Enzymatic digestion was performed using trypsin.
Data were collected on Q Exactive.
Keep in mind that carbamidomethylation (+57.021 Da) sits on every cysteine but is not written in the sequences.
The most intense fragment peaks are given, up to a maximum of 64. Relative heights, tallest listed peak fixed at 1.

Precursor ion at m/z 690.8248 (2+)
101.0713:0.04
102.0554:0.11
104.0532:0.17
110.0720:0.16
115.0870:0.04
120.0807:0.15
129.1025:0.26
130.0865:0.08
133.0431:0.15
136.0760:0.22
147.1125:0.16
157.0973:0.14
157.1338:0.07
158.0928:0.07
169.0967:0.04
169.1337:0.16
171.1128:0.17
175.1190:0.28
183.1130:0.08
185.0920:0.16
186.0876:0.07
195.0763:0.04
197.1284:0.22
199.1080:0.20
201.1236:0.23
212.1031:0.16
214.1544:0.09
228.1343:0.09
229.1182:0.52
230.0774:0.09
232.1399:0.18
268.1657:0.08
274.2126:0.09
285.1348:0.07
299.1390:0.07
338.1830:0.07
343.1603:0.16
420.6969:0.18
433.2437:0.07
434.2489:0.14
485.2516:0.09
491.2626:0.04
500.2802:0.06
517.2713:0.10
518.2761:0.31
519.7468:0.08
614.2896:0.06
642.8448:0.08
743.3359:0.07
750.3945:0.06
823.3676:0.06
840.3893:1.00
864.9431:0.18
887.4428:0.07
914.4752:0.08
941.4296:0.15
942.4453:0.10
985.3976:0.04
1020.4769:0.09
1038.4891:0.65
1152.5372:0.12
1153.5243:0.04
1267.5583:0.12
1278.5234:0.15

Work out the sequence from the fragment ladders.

With m/z 690.8248 and charge 2+, the precursor has a neutral mass of 1379.635 Da.

In the y series, reading runs from the C-terminus and begins at water plus a proton (19.018):
y1 175.1190: +156.1012 = R
y2 338.1830: +163.0640 = Y
y3 485.2516: +147.0686 = F
y4 614.2896: +129.0380 = E
y5 743.3359: +129.0463 = E
y6 840.3893: +97.0534 = P
y7 941.4296: +101.0403 = T
y8 1038.4891: +97.0595 = P
y9 1152.5372: +114.0481 = N
y10 1267.5583: +115.0211 = D
Step from the last y ion to MH+: 113.08 = L/I

b ions: N-terminus first, starting mass one proton (1.007):
b2 229.1182: +228.1109 = a gap (could be D + L/I, or E + V, or M + P, in either order)
b3 343.1603: +114.0421 = N

The matched peptide reads IDNPTPEEFYR and has a calculated mass of 1379.636 Da. Caveat: nothing in these steps tells L from I.

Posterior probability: 99%
Fragment annotation: [(102.0554, "E immonium"), (120.0807, "F immonium"), (136.0760, "Y immonium"), (158.0928, "y1-NH3"), (171.1128, "internal PT-CO"), (175.1190, "y1"), (199.1080, "internal PT"), (201.1236, "a2"), (212.1031, "internal NP"), (229.1182, "b2"), (230.0774, "internal DN"), (338.1830, "y2"), (343.1603, "b3"), (420.6969, "y6^2+"), (485.2516, "y3"), (519.7468, "y8^2+"), (614.2896, "y4"), (743.3359, "y5"), (823.3676, "y6-NH3"), (840.3893, "y6"), (941.4296, "y7"), (1020.4769, "y8-H2O"), (1038.4891, "y8"), (1152.5372, "y9"), (1267.5583, "y10")]